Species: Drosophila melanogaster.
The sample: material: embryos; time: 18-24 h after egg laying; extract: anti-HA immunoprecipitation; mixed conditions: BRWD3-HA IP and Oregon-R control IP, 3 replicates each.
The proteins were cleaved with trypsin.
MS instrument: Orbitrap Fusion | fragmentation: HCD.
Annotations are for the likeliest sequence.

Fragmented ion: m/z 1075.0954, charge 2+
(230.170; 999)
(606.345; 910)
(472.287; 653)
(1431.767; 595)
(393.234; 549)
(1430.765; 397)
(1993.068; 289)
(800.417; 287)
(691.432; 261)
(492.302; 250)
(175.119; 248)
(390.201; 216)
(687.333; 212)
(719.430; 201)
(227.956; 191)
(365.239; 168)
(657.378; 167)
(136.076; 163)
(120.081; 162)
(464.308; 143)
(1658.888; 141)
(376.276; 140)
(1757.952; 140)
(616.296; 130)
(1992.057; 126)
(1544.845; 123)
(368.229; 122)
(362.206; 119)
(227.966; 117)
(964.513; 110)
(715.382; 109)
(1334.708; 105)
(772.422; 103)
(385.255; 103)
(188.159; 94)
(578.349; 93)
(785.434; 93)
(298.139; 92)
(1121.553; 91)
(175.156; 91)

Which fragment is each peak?
120.081 = Imm-F, 136.076 = Imm-Y, 175.119 = y1, 230.170 = tag ion, 365.239 = a1, 368.229 = y3-NH3, 385.255 = y3, 393.234 = b1, 464.308 = a2, 472.287 = y4, 492.302 = b2, 578.349 = a3, 606.345 = b3, 691.432 = a4, 719.430 = b4, 772.422 = y14²⁺, 1121.553 = y10, 1430.765 = y13, 1431.767 = y13 isotope

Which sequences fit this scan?
[TMT6plex]-YVNIPVIAFTNTDSPLR (0.99)

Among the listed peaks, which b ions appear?
b1, b2, b3 and b4.

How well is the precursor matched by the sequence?
The m/z should be 1075.0964 in theory, so the error is -0.9 ppm.

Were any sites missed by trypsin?
Zero.

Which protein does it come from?
Small ribosomal subunit protein uS2 (sta, P38979), residues 139 to 155; the same sequence is also encoded elsewhere (other genes: 1).